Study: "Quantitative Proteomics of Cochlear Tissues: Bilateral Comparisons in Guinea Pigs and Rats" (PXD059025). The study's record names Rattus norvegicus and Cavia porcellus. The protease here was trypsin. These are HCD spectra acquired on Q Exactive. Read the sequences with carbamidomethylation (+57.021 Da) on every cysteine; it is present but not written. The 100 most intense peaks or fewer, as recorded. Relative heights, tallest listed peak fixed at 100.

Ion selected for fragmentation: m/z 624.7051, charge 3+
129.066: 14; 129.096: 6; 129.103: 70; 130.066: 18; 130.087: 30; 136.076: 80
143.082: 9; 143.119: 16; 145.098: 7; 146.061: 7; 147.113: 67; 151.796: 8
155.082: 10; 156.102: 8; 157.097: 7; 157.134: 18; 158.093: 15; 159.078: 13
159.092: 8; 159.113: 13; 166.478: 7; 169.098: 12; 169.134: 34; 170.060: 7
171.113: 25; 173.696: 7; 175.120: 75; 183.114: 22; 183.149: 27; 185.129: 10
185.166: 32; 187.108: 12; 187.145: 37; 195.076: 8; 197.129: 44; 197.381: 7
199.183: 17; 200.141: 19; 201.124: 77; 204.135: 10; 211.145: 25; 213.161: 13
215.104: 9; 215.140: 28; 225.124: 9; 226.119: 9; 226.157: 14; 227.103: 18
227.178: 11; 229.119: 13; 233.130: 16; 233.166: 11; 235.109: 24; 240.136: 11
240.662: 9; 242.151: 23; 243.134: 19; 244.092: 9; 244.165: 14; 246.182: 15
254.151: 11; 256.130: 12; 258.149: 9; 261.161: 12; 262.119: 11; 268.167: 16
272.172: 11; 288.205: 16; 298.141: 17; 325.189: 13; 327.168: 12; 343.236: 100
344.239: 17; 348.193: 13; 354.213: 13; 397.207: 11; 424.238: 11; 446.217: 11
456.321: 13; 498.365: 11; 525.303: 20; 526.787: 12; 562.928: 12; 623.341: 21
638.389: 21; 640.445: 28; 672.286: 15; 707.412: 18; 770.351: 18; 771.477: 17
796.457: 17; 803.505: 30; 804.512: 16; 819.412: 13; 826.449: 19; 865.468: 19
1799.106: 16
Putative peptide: KPEAVLSASSVYALLPVK - 0.99
Mods: none; Formula: C87H146N20O25; Theoretical neutral mass: 1871.0768 Da; Mass error: +8.9 ppm; Bond coverage: 10 of 17; Neutral mass: 1871.093 Da; Residues whose order the peaks leave open: K1-P2, E3-V5, S7-A8, S9-V11, A13-L14
Fragment annotation: 343.236 [y3] | 136.076 [imm Y] | 129.103 [y1-H2O] | 147.113 [y1] | 130.087 [y1-NH3] | 803.505 [y7] | 640.445 [y6] | 638.389 [b6] | 525.303 [b5] | 707.412 [b7-H2O] | 298.141 [internal PEA] | 796.457 [b8] | 344.239 [y3 isotope] | 804.512 [y7 isotope] | 246.182 [y2] | 226.157 [b2] | 456.321 [y4] | 348.193 [internal YAL] | 354.213 [b7-H2O++] | 526.787 [b11-NH3++] | 169.098 [b3-H2O++] | 397.207 [internal PEAV] | 254.151 [b5-H2O++]